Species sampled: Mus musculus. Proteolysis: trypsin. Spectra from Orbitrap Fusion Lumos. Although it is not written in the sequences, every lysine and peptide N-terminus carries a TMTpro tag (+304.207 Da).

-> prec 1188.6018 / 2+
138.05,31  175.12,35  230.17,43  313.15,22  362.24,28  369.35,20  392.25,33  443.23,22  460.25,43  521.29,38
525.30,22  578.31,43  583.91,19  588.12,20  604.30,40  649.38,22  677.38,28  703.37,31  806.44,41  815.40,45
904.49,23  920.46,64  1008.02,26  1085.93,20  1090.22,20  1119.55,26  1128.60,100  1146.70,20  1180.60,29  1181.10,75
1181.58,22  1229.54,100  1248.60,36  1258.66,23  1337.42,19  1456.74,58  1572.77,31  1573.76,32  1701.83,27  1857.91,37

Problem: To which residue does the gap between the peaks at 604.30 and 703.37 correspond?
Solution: A gap of 99.07 fits valine (V), residue mass 99.07.

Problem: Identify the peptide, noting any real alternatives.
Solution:
* SEGVQDAQEPQSLVGSPSTR (prob. 0.99)

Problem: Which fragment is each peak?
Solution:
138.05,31[unassigned]  175.12,35[y1]  230.17,43[unassigned]  313.15,22[int. PQS]  362.24,28[unassigned]  369.35,20[unassigned]  392.25,33[b1]  443.23,22[y4-NH3]  460.25,43[y4]  521.29,38[b2]
525.30,22[unassigned]  578.31,43[b3]  583.91,19[unassigned]  588.12,20[unassigned]  604.30,40[y6]  649.38,22[a4]  677.38,28[b4]  703.37,31[y7]  806.44,41[unassigned]  815.40,45[unassigned]
904.49,23[unassigned]  920.46,64[b6]  1008.02,26[unassigned]  1085.93,20[unassigned]  1090.22,20[unassigned]  1119.55,26[b8]  1128.60,100[y11]  1146.70,20[unassigned]  1180.60,29[unassigned]  1181.10,75[unassigned]
1181.58,22[unassigned]  1229.54,100[unassigned]  1248.60,36[b9]  1258.66,23[unassigned]  1337.42,19[unassigned]  1456.74,58[y14]  1572.77,31[unassigned]  1573.76,32[unassigned]  1701.83,27[unassigned]  1857.91,37[unassigned]

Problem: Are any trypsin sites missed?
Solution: No.

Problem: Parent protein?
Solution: Rho guanine nucleotide exchange factor 12 (Arhgef12, F8VQN6), residues 327 to 346.

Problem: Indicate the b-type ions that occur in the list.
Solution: b1, b2, b3, b4, b6, b8 and b9.

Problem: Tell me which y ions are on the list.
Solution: y1, y4, y6, y7, y11 and y14.